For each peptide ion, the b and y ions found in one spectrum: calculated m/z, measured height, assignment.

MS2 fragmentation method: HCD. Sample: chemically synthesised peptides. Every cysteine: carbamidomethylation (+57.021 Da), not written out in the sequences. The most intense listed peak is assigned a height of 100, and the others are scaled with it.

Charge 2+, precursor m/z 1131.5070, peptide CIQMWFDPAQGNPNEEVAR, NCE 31
175.119 5 y(1)
246.156 6 y(2)
274.122 17 b(2)
345.224 4 y(3)
402.181 56 b(3)
474.267 6 y(4)
533.221 19 b(4)
603.310 2 y(5)
641.313 4 y(12)++
719.300 10 b(5)
814.405 28 y(7)
866.369 6 b(6)
928.448 5 y(8)
981.396 3 b(7)
985.470 23 y(9)
1113.528 10 y(10)
1184.565 5 y(11)
1281.618 100 y(12)
1396.645 25 y(13)
1543.714 23 y(14)
1729.793 9 y(15)
1860.833 2 y(16)

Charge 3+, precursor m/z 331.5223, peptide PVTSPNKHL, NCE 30
132.102 30 y(1)
197.128 45 b(2)
269.161 100 y(2)
298.176 26 b(3)
304.679 57 y(5)++
348.195 40 y(6)++
385.208 40 b(4)
397.256 20 y(3)
398.719 14 y(7)++
511.299 16 y(4)
608.352 57 y(5)
695.383 26 y(6)
796.431 22 y(7)

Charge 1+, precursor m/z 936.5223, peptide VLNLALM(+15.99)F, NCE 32
166.086 3 y(1)
213.160 25 b(2)
313.122 61 y(2)
327.203 100 b(3)
426.206 29 y(3)
440.287 23 b(4)
497.243 6 y(4)
511.324 51 b(5)
610.327 6 y(5)
624.408 16 b(6)
771.443 6 b(7)

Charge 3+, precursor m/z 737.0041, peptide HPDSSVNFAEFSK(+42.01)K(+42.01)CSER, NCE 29
175.119 22 y(1)
235.119 15 b(2)
304.162 5 y(2)
361.169 4 y(5)++
369.164 10 b(7)++
391.194 37 y(3)
442.698 36 b(8)++
446.221 17 y(6)++
478.217 21 b(9)++
489.737 20 y(7)++
524.210 5 b(5)
551.224 82 y(4)
563.271 14 y(8)++
623.278 21 b(6)
721.330 84 y(5)
884.390 47 b(8)
891.435 52 y(6)
955.427 29 b(9)
978.467 100 y(7)
1084.469 53 b(10)
1125.536 69 y(8)
1231.538 5 b(11)
1254.578 36 y(9)
1318.570 4 b(12)
1325.615 10 y(10)

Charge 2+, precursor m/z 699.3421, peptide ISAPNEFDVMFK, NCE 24
147.113 2 y(1)
201.123 7 b(2)
272.160 3 b(3)
294.181 4 y(2)
425.222 4 y(3)
524.290 3 y(4)
563.766 100 y(9)++
599.284 54 y(10)++
639.317 3 y(5)
642.800 3 y(11)++
786.385 7 y(6)
915.428 3 y(7)
1029.471 6 y(8)
1126.524 42 y(9)
1197.561 11 y(10)
1284.593 11 y(11)

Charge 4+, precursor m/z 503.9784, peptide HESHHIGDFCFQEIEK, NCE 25
147.113 16 y(1)
267.109 4 b(2)
276.155 4 y(2)
314.633 3 b(5)++
354.158 4 b(9)+++
371.175 3 b(6)++
389.239 11 y(3)
397.208 10 y(6)++
457.199 60 b(8)++
491.200 3 b(4)
518.282 39 y(4)
530.733 78 b(9)++
610.749 100 b(10)++
646.341 45 y(5)
684.283 14 b(11)++
693.324 3 y(11)++
748.312 8 b(12)++
793.409 44 y(6)
812.833 19 b(13)++

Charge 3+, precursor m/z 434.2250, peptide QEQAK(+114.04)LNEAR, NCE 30
175.119 44 y(1)
245.124 5 y(4)++
246.156 34 y(2)
258.108 7 b(2)
375.199 36 y(3)
386.167 8 b(3)
457.204 6 b(4)
489.242 100 y(4)
602.326 58 y(5)
699.342 6 b(5)

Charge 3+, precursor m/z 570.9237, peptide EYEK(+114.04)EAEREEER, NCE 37
175.119 27 y(1)
293.113 5 b(2)
304.162 40 y(2)
359.678 13 y(5)++
424.199 11 y(6)++
433.204 10 y(3)
459.717 59 y(7)++
524.239 100 y(8)++
562.247 9 y(4)
645.308 49 y(9)++
664.294 2 b(4)
709.829 68 y(10)++
791.361 16 y(11)++

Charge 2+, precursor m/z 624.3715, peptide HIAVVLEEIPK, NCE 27
147.113 4 y(1)
244.166 88 y(2)
251.150 93 b(2)
322.187 13 b(3)
357.250 9 y(3)
381.729 2 b(7)++
421.256 15 b(4)
446.250 2 b(8)++
486.292 6 y(4)
520.324 12 b(5)
633.408 8 b(6)
728.419 8 y(6)
762.451 10 b(7)
827.487 14 y(7)
891.493 36 b(8)
926.556 15 y(8)
997.593 100 y(9)
1004.578 32 b(9)
1110.677 17 y(10)

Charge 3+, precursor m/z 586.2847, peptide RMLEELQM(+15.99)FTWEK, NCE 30
147.113 12 y(1)
201.120 1 b(3)++
276.155 8 y(2)
288.149 1 b(2)
330.163 2 b(5)++
386.705 5 b(6)++
401.233 11 b(3)
429.197 2 y(6)++
450.734 5 b(7)++
462.235 17 y(3)
493.226 2 y(7)++
524.252 8 b(8)++
530.276 23 b(4)
563.282 19 y(4)
659.318 100 b(5)
710.351 32 y(5)
772.402 31 b(6)
857.386 31 y(6)
900.461 17 b(7)
985.445 10 y(7)
1047.496 4 b(8)
1098.529 1 y(8)
1295.612 2 b(10)